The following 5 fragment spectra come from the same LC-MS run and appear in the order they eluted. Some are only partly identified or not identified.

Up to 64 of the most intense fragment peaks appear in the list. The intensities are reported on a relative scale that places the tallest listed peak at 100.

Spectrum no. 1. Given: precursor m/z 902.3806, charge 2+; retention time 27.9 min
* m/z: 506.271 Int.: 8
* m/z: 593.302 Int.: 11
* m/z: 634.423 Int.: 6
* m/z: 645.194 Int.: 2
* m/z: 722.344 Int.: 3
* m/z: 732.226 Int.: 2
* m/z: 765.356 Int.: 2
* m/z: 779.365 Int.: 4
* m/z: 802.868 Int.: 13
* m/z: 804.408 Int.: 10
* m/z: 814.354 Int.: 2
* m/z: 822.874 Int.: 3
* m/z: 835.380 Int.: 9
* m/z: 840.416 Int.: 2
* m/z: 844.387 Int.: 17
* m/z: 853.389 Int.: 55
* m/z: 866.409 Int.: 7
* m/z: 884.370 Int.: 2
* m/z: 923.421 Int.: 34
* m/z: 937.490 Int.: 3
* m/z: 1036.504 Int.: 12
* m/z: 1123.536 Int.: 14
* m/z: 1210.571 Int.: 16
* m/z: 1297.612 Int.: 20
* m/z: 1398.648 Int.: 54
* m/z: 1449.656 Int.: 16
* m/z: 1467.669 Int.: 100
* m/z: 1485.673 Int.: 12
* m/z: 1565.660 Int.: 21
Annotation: 506.271: y4+, 593.302: y5+, 722.344: y6+, 779.365: y7+, 866.409: y8+, 923.421: y9+, 1036.504: y10+, 1123.536: y11+, 1210.571: y12+, 1297.612: y13+, 1398.648: y14+, 1565.660: y15+, 1467.669: y15-H3PO4+, 802.868: y16-H3PO4++, 853.389: p-H3PO4++
Proposed peptide: THS(ph)TSSSLGSGESPFSR (prob. 0.55) or THST(ph)SSSLGSGESPFSR (prob. 0.20) or T(ph)HSTSSSLGSGESPFSR (prob. 0.10) or THSTS(ph)SSLGSGESPFSR (prob. 0.10)

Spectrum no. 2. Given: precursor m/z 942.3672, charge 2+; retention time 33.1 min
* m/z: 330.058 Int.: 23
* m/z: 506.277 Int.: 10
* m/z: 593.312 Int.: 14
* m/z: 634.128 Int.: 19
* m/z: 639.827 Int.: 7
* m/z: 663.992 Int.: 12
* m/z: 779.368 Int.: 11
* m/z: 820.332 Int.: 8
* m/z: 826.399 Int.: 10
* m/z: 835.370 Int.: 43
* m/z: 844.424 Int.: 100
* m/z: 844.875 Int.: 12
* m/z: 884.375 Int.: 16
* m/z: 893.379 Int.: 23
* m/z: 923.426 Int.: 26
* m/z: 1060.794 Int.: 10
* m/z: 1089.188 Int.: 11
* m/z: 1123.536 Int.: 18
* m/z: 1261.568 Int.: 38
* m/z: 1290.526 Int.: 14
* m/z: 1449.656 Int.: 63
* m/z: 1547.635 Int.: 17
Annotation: 506.277: y4+, 593.312: y5+, 779.368: y7+, 923.426: y9+, 1123.536: y11+, 1290.526: y12+, 1547.635: y15-H3PO4+, 893.379: p-H3PO4++
Proposed peptide: THS(ph)TSS(ph)SLGSGESPFSR (prob. 0.30) or THSTS(ph)S(ph)SLGSGESPFSR (prob. 0.10) or THS(ph)T(ph)SSSLGSGESPFSR (prob. 0.10) or THST(ph)SS(ph)SLGSGESPFSR (prob. 0.10)

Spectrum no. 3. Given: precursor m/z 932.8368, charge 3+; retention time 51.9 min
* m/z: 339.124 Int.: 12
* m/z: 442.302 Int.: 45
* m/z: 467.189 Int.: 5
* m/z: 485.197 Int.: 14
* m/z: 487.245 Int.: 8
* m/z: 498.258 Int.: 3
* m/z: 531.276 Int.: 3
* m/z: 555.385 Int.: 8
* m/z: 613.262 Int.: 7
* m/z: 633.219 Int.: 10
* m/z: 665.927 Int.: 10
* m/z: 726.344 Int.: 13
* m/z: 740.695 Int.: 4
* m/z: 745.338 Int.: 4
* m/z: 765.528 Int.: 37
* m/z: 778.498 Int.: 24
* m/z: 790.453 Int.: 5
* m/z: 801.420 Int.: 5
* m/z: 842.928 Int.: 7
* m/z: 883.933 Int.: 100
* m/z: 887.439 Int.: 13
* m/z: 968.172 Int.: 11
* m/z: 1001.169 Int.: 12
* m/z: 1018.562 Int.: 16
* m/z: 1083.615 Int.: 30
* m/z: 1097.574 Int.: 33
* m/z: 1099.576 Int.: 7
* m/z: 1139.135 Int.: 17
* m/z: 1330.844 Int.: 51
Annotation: 442.302: y4+, 555.385: y5+, 765.528: y7+, 1330.844: y12+, 665.927: y12++, 778.498: y14++, 1083.615: y19++, 1018.562: y18-NH3++, 1139.135: y20-NH3++, 485.197: b5-H2O+, 613.262: b6-H2O+, 726.344: b7-H2O+
Proposed peptide: EGSTQQLQTTS(ph)PKPLVQQPILPVVK (prob. 0.65) or EGSTQQLQT(ph)TSPKPLVQQPILPVVK (prob. 0.10) or EGSTQQLQTT(ph)SPKPLVQQPILPVVK (prob. 0.10)

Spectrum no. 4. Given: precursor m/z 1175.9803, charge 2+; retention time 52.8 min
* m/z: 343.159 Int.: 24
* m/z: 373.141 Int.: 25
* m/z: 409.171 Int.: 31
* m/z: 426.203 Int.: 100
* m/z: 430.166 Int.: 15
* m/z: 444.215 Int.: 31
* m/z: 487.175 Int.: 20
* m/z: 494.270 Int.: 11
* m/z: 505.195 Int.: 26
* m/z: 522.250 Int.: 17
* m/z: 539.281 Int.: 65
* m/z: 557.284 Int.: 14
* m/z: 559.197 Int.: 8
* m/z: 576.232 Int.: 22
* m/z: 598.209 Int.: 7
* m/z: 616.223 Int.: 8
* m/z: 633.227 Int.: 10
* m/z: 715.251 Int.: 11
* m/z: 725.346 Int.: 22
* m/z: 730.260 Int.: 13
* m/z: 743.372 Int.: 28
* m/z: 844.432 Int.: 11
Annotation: 505.195: y5+, 576.232: y6+, 343.159: b3+, 444.215: b4+, 557.284: b5+, 743.372: b6+, 844.432: b7+, 430.166: y4-H2O+, 487.175: y5-H2O+, 559.197: y6-NH3+, 730.260: y8-H2O+, 426.203: b4-H2O+, 539.281: b5-H2O+, 373.141: internal EGDA
Proposed peptide: DNLTLWTSENQGDEGDAGEGEN (prob. 0.90)
Chemical formula: C94H139N27O44
Stretches of unproven order: D1-L3, S8-D16, G18-N22

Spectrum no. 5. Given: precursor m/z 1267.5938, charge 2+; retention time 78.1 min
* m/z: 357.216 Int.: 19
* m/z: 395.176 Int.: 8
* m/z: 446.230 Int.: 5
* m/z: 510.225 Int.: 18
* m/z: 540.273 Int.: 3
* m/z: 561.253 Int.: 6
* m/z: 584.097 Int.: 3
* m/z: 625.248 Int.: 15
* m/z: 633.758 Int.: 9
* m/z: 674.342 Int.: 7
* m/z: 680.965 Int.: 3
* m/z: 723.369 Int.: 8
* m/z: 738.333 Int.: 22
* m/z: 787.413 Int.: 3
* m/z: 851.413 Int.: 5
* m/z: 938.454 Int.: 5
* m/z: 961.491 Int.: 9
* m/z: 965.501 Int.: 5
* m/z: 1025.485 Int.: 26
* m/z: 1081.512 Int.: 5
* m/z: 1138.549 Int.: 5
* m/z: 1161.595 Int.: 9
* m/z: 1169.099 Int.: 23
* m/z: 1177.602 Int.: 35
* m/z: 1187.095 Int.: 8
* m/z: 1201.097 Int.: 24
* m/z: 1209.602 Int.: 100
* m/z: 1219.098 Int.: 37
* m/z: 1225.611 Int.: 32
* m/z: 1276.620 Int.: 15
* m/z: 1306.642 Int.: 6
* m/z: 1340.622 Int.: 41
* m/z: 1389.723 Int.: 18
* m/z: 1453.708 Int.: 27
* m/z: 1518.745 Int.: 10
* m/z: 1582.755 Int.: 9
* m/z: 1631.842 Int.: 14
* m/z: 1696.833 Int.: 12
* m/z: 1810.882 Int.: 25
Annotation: 510.225: y4+, 625.248: y5+, 738.333: y6+, 851.413: y7+, 938.454: y8+, 1025.485: y9+, 1138.549: y10+, 1225.611: y11+, 1340.622: y12+, 1453.708: y13+, 1582.755: y14+, 1810.882: y16+, 357.216: b3+, 561.253: y5-CH4SO+, 674.342: y6-CH4SO+, 961.491: y9-CH4SO+, 1161.595: y11-CH4SO+, 1631.842: y15-CH4SO+
Proposed peptide: EKVS(ph)SIDLEIDSLSSLLDDM(ox)TK (prob. 0.65) or EKVSS(ph)IDLEIDSLSSLLDDM(ox)TK (prob. 0.30)

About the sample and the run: Origin (species): Homo sapiens. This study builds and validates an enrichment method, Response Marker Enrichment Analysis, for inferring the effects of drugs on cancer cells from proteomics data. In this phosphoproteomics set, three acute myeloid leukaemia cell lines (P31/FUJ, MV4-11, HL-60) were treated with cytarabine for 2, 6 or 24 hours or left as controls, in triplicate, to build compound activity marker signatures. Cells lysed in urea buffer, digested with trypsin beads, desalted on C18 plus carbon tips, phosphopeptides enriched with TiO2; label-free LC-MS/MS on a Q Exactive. The sample: strain: MV4-11; material: acute myeloid leukaemia cell line cells; health: acute myeloid leukaemia; extract: phosphopeptide enrichment (TiO2). The digestion used trypsin. The instrument used was Q Exactive.